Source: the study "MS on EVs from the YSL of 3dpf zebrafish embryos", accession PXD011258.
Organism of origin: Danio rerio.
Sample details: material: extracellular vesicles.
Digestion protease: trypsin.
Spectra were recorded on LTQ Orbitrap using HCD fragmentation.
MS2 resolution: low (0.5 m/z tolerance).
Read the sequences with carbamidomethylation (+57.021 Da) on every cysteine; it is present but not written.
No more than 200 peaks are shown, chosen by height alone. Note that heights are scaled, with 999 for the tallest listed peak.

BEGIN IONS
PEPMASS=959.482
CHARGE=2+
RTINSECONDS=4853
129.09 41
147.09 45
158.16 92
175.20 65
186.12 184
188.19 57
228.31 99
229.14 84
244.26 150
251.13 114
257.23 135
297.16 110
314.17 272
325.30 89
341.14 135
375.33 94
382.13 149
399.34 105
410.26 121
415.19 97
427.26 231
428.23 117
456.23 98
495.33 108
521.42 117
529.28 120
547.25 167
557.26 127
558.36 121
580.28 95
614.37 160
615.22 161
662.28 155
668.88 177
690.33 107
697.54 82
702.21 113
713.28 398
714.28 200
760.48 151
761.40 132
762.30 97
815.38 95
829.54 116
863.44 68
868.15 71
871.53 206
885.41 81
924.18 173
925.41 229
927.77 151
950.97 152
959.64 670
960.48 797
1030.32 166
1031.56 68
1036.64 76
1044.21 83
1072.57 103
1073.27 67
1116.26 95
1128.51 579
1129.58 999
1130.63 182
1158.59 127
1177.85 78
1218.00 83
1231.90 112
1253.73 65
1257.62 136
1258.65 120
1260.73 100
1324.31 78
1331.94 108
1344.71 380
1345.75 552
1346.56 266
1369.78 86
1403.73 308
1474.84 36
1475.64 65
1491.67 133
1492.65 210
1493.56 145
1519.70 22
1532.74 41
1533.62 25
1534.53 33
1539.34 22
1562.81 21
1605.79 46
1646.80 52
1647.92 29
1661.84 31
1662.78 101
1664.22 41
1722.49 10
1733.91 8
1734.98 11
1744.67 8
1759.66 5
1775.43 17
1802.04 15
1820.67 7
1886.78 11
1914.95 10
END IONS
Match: NAAGLFSEPSDNTGPITVK
Assignment confidence: 0.99
Alternative assignments: none close
PTMs: none | Formula: C83H132N22O30 | Monoisotopic mass: 1916.9480 Da | Intensity explained: 23% | Backbone bonds with an ion: 10 of 18 | Taxon: Danio rerio | Stretches of unproven order: N1-A2, P9-D11, N12-T13, G14-V18
Peak annotations:
147.09: y1
614.37: y6
829.54: y8
1128.51: y11
1257.62: y12
1344.71: y13
1491.67: y14
1661.84: y16
186.12: b2
257.23: b3
314.17: b4
427.26: b5
129.09: y1-H2O
697.54: y7-H2O
1474.84: y14-NH3
297.16: b4-NH3
410.26: b5-NH3
557.26: b6-NH3
1072.57: b11-NH3
158.16: a2
399.34: a5
1258.65: y12 13C